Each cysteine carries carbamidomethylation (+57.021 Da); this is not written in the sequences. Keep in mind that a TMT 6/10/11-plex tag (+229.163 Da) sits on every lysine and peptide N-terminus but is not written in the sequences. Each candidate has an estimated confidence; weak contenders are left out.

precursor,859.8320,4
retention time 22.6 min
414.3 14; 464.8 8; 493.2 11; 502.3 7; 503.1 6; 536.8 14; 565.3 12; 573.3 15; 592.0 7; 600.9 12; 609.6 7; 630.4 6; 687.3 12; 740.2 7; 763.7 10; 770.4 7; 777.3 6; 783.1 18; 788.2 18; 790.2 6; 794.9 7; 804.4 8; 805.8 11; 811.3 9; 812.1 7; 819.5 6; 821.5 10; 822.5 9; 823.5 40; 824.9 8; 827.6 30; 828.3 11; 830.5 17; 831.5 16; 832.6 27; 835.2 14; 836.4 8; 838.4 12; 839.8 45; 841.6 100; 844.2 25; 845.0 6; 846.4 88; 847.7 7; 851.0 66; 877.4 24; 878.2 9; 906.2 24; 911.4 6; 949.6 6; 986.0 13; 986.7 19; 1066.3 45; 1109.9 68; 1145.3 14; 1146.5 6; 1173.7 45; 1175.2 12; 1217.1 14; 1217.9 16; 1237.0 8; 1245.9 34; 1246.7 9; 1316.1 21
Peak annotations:
b4: 502.3
b5: 573.3
b6: 630.4
b7: 687.3
b8-18: 770.4
y19(3+): 783.1
b17-18(2+): 804.4
y15(2+): 986.7
y16(2+): 1066.3
y17(2+): 1109.9
y18(2+): 1145.3
y19(2+): 1173.7
y20(2+): 1217.9
y21-18(2+): 1237.0
y21(2+): 1245.9
y23-18(2+): 1316.1
Putative IDs: {"SAGGAGGTGTGSGASCCPCCCCCGCPDRPGR": "strong, 90%"}
Modified residues: only the fixed ones
Chemical formula: C123[13C]4H207N46[15N]O49S8
Precursor error: -0.9 ppm
Bond coverage: 11 of 30
Protein: Transmembrane protein 121B (TMEM121B, Q9BXQ6)
Position in protein: 153-183
Protein's organism: Homo sapiens
Neutral mass: 3435.299 Da

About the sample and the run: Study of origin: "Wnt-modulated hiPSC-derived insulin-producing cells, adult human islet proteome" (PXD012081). Organism: Homo sapiens. Proteolysis was carried out with trypsin. Fragmentation was carried out by CID, with Orbitrap Fusion as the instrument. Fragment masses are of low resolution, good to about 0.5 m/z.